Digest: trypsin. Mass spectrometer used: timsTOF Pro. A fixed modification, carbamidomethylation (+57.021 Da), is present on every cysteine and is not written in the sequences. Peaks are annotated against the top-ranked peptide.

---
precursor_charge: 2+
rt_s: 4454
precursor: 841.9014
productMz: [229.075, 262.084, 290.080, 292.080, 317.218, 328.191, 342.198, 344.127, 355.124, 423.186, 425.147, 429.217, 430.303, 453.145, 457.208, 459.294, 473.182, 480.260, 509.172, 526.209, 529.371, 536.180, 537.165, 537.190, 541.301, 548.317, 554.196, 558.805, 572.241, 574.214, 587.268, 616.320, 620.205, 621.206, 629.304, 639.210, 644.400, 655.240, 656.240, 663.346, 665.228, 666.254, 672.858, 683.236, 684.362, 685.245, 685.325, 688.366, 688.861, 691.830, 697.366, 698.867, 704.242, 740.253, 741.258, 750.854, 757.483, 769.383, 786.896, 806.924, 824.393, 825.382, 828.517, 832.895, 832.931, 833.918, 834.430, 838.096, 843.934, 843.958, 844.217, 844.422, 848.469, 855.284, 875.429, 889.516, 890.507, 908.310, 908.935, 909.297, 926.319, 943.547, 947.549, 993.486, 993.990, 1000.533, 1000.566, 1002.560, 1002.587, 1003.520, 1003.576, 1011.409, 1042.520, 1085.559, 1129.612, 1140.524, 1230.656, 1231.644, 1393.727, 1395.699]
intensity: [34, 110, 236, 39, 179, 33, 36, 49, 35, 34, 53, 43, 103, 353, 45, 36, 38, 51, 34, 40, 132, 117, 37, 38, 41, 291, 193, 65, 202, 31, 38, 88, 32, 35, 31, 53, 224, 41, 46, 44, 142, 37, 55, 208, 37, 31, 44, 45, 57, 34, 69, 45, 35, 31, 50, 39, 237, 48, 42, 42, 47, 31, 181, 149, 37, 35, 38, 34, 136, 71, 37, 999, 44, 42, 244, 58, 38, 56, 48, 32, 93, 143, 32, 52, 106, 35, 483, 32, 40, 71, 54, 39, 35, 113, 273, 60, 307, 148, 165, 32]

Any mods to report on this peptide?
No modifications to list.

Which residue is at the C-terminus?
Lysine, written K.

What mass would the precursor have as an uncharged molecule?
Neutral mass: 1681.788 Da; formula: (m/z − 1.00728) × 2.

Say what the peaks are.
262.084 -> a2; 290.080 -> b2; 317.218 -> y3; 425.147 -> a3; 430.303 -> y4; 453.145 -> b3; 529.371 -> y5; 536.180 -> b4-H2O; 554.196 -> b4; 644.400 -> y6; 655.240 -> a5; 665.228 -> b5-H2O; 683.236 -> b5; 688.366 -> y13-H2O++; 688.861 -> y13-H2O++ 13C; 697.366 -> y13++; 740.253 -> b6; 757.483 -> y7; 828.517 -> y8; 832.895 -> p-H2O++; 855.284 -> b7; 908.310 -> b8-H2O; 926.319 -> b8; 943.547 -> y9; 1000.566 -> y10; 1129.612 -> y11; 1230.656 -> y12; 1393.727 -> y13

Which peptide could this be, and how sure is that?
1) CEYTEGDALDVLGLK | 0.99

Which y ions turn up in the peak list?
y3, y4, y5, y6, y7, y8, y9, y10, y11, y12 and y13.

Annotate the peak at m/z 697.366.
That's y13++ at m/z 697.366, in other words the last 13 residues (YTEGDALDVLGLK), charge 2+.